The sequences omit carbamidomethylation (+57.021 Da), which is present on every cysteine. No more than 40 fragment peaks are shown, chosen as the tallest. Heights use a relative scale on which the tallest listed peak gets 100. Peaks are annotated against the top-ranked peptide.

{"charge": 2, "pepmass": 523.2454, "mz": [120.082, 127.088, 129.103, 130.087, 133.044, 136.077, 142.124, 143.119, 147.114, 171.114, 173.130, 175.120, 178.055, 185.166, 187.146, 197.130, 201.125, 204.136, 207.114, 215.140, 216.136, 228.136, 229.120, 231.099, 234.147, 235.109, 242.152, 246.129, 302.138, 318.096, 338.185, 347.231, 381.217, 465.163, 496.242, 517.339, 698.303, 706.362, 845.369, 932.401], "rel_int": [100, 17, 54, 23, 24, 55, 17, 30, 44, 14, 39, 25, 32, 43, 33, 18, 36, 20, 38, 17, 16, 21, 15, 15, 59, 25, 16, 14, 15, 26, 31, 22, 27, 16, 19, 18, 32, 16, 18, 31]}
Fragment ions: {"imm F": 120.082, "y1-H2O": 129.103, "y1-NH3": 130.087, "y1": 147.114, "a2": 173.130, "b2": 201.125, "y2-H2O": 216.136, "y2": 234.147, "internal SDD": 318.096, "y3": 381.217, "internal FSDD": 465.163, "y4": 496.242, "y6": 698.303, "y7": 845.369, "y8": 932.401}
Rank 1: ISFSDDFSK
Match confidence: secure, 99%
Other contenders: none
PTMs: none | Molecular formula: C47H68N10O17 | Theoretical neutral mass: 1044.4764 Da | Precursor error: -0.1 ppm | Source protein: Reticulon-4 (RTN4, Q9NQC3) | Protein positions: 932-940 | Protein's organism: Homo sapiens

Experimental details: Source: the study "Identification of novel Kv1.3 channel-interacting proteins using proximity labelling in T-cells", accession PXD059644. Sample from Homo sapiens. Conditions of this sample: strain: Jurkat clone E6-1; material: cells; medium: RPMI-1640 with 10% FBS. The proteins had been digested by trypsin. MS instrument: Q Exactive. Fragments with a clear isotope pattern were recalculated as singly charged ions.